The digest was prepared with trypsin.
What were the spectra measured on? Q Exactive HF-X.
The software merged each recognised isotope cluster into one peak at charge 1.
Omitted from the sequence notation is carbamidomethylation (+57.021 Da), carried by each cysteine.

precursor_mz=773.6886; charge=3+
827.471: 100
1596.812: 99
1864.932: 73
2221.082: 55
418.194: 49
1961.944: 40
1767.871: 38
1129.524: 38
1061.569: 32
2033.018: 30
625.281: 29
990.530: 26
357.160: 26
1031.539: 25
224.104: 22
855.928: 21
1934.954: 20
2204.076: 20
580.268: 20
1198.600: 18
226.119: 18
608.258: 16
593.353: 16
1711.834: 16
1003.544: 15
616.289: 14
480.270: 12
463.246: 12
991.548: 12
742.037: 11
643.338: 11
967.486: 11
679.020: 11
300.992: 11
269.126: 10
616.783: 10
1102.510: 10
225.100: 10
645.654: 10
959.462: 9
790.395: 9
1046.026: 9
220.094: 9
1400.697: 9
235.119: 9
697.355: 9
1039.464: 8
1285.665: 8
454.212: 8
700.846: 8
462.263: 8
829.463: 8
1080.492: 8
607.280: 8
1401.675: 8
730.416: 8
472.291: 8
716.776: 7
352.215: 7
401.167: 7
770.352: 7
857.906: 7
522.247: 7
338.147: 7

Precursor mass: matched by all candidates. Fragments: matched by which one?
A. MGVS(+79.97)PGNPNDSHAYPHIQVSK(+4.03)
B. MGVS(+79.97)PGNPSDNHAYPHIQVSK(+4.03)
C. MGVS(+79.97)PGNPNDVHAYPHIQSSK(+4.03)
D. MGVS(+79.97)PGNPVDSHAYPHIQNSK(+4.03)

D

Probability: 0.99
Annotation: 827.471 (y7); 1596.812 (y14); 1864.932 (y17); 1767.871 (y16); 1061.569 (y9); 2033.018 (y19-H3PO4); 625.281 (b7-H3PO4); 990.530 (y8); 357.160 (b4-H3PO4); 855.928 (y15^2+); 593.353 (y5); 616.289 (b13-H3PO4^2+); 480.270 (y4); 463.246 (y4-NH3); 643.338 (y11^2+); 967.486 (y18-H3PO4^2+); 269.126 (PGN internal); 225.100 (SH internal); 790.395 (y14-NH3^2+); 1400.697 (y12); 235.119 (PH internal); 1285.665 (y11); 454.212 (b5-H3PO4); 700.846 (y12^2+); 462.263 (y4-H2O); 730.416 (y6); 352.215 (y3)